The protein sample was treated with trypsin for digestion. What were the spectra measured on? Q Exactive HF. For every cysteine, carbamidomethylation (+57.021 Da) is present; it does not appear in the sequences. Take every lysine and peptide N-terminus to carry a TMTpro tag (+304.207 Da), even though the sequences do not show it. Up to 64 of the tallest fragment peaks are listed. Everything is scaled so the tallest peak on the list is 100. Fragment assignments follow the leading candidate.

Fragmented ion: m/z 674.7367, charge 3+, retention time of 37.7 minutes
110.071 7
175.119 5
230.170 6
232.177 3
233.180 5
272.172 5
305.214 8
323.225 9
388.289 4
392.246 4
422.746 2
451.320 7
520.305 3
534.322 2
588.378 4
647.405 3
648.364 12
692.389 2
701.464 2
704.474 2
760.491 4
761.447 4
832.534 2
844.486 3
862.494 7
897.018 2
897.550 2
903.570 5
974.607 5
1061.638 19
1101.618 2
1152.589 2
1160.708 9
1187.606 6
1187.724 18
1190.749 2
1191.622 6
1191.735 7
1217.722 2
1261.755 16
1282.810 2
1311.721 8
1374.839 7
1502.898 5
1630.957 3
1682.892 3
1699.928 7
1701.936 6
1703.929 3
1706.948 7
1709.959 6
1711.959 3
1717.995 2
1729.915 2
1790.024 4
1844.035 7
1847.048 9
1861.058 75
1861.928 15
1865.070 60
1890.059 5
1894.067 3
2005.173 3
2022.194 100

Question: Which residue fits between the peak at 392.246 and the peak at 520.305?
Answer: The residue matching the gap of 128.059 is glutamine (Q), residue mass 128.059.

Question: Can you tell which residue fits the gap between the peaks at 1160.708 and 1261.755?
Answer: The step is 101.047; threonine (T) has residue mass 101.048 and matches it.

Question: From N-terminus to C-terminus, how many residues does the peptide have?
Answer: Number of residues: 13.

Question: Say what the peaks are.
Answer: 175.12 -> y1, 272.17 -> y2, 704.47 -> y3, 832.53 -> y4, 903.57 -> y5, 974.61 -> y6, 1061.64 -> y7, 1160.71 -> y8, 1261.76 -> y9, 1374.84 -> y10, 1502.90 -> y11, 1630.96 -> y12, 392.25 -> b1, 520.31 -> b2, 648.36 -> b3, 761.45 -> b4, 862.49 -> b5, 844.49 -> b5-H2O, 1101.62 -> b8-H2O, 2022.19 -> precursor, 305.21 -> whole tag

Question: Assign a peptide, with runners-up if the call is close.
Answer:
- SQQLTVSAAQKPR (confidence 99%)

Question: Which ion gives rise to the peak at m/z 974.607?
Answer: m/z 974.607 is labelled y6, which refers to the last 6 residues (AAQKPR), charge 1+.

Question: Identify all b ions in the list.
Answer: b1, b2, b3, b4 and b5.

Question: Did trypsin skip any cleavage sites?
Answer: There are none.

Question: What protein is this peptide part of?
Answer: Ras/Rap GTPase-activating protein SynGAP (Syngap1, Q9QUH6), residues 1073 to 1085.